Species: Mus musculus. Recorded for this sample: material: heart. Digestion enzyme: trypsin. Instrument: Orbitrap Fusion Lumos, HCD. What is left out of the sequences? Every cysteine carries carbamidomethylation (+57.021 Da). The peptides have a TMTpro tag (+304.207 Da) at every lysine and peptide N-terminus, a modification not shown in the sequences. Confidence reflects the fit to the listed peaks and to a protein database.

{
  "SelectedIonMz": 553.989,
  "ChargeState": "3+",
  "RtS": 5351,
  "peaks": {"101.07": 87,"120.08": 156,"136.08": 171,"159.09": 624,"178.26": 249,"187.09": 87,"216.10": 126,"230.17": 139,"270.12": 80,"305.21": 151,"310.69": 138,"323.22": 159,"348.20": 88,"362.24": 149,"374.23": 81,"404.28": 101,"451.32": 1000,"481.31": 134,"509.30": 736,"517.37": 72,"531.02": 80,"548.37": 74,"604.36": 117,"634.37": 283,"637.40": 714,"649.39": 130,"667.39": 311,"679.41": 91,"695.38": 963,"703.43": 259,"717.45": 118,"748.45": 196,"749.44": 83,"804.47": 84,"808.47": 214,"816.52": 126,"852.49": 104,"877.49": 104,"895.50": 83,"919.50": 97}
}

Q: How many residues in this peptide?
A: Number of residues: 8.

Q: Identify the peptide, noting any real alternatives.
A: GFWLSQWK
Confidence in the match: very strong, 99%

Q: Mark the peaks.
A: 451.32 [y1]; 695.38 [b3]; 509.30 [b2]; 637.40 [y2]; 159.09 [immonium W]; 667.39 [a3]; 808.47 [b4]; 120.08 [immonium F]; 305.21 [whole tag]; 362.24 [b1]; 310.69 [y2-NH3²⁺]; 481.31 [a2]; 216.10 [int SQ]; 877.49 [b5-H2O]; 852.49 [y4]; 101.07 [immonium Q]; 895.50 [b5]

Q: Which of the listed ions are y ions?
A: y1, y2 and y4.

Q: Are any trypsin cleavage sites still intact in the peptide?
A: Missed cleavages: none.

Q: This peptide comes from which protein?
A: Enoyl-[acyl-carrier-protein] reductase, mitochondrial (Mecr, Q9DCS3), residues 309 to 316.

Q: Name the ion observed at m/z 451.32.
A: m/z 451.32 corresponds to y1, i.e. the last residue (K), charge 1+.